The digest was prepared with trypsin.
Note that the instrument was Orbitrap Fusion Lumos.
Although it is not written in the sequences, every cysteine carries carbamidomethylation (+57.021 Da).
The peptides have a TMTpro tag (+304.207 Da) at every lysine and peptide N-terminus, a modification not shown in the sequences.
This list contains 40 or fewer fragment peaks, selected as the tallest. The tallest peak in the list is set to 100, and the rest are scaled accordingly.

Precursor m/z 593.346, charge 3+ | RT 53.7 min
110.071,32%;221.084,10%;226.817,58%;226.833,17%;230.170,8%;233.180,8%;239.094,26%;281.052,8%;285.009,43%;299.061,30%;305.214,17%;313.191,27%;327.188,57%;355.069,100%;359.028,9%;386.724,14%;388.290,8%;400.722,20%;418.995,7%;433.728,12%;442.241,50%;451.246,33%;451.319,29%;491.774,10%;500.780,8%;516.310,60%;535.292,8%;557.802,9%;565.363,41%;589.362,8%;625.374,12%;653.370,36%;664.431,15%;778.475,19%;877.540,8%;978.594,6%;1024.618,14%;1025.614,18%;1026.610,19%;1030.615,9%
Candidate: PNHFTVNVNK (0.99)
Mods: only the fixed ones
Formula: C68[13C]14H130N18[15N]4O21
Share of listed intensity explained: 50%
Bond coverage: 8 of 9
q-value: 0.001
Protein match: 2-oxoadipate dioxygenase/decarboxylase (Bd2420, Q6MKH3)
Protein's organism: Bdellovibrio bacteriovorus
Stretches of unproven order: P1-N2
Labelled peaks: 451.319 -> y1+; 565.363 -> y2+; 664.431 -> y3+; 778.475 -> y4+; 877.540 -> y5+; 978.594 -> y6+; 516.310 -> b2+; 653.370 -> b3+; 327.188 -> b3++; 400.722 -> b4++; 451.246 -> b5++; 500.780 -> b6++; 557.802 -> b7++; 442.241 -> b5-H2O++; 491.774 -> b6-H2O++; 625.374 -> a3+; 110.071 -> immonium H; 305.214 -> whole tag